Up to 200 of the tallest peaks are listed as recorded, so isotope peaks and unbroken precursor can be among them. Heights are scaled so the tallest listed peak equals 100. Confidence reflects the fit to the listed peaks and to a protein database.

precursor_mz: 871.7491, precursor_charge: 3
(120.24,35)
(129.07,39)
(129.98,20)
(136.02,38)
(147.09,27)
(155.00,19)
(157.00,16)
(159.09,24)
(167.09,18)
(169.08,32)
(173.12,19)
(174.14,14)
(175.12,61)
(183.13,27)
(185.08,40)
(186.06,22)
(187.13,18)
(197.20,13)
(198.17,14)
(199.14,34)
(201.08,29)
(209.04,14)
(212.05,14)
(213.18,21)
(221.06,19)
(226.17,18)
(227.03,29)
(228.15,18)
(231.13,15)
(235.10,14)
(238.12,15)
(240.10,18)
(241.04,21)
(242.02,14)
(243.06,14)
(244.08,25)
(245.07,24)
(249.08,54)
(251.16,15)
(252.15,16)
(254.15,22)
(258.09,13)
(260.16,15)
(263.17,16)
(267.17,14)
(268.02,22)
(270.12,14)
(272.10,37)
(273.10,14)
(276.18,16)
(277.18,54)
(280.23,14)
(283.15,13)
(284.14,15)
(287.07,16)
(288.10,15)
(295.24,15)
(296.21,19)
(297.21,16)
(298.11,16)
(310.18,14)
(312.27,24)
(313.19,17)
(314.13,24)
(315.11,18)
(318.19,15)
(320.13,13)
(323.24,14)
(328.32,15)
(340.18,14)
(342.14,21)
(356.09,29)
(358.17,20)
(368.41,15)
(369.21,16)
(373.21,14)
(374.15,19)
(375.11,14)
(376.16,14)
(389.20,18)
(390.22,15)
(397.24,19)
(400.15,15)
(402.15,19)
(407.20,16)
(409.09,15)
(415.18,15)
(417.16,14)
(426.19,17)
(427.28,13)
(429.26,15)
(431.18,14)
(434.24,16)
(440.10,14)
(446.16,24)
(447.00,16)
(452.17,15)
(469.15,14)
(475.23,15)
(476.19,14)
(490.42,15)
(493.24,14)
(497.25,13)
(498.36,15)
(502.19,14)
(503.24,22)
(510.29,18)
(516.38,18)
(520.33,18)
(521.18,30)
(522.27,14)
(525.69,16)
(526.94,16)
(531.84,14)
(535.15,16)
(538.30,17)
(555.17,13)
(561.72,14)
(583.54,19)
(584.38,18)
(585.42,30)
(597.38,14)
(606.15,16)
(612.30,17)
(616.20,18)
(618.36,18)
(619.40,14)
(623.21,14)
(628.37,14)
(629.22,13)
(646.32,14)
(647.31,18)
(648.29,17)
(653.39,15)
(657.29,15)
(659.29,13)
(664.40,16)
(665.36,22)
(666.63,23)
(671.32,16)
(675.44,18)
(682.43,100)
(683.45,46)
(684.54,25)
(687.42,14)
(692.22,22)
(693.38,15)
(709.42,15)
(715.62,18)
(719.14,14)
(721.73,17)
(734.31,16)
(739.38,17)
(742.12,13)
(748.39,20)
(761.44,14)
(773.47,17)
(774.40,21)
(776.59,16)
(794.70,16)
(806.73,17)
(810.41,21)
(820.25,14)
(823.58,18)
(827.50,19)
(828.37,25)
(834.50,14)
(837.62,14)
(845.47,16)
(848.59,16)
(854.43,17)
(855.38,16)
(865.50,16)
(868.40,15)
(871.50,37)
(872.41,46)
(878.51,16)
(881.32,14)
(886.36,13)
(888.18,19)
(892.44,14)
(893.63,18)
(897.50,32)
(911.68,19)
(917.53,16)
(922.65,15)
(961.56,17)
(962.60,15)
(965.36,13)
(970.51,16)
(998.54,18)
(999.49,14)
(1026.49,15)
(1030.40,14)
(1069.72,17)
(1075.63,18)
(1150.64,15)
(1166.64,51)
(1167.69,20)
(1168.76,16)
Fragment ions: 120.24 (imm(F)), 175.12 (y1), 249.08 (a2), 277.18 (b2), 389.20 (y3), 521.18 (b4), 522.27 (b4+i), 585.42 (y5), 682.43 (y6), 683.45 (y6+i), 897.50 (y8), 998.54 (y9), 999.49 (y9+i), 1069.72 (y10), 1166.64 (y11 or b10)
Ranking:
  FEEDIINSMSNS[+79.9663]PATSKPPVTLR: 90%
Modifications: phosphorylation on S12
Molecular formula: C109H178N29O41PS
Calculated mass: 2612.2193 Da
Error: +2.3 ppm
Organism: Mus musculus
Residues the ladder does not order: F1-E2, E3-D4, I5-P13, S16-K17, P19-V20, T21-L22

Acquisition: Organism of origin: Mus musculus. Instrument = Orbitrap Fusion Lumos. Fragment masses are of low resolution, good to about 0.5 m/z.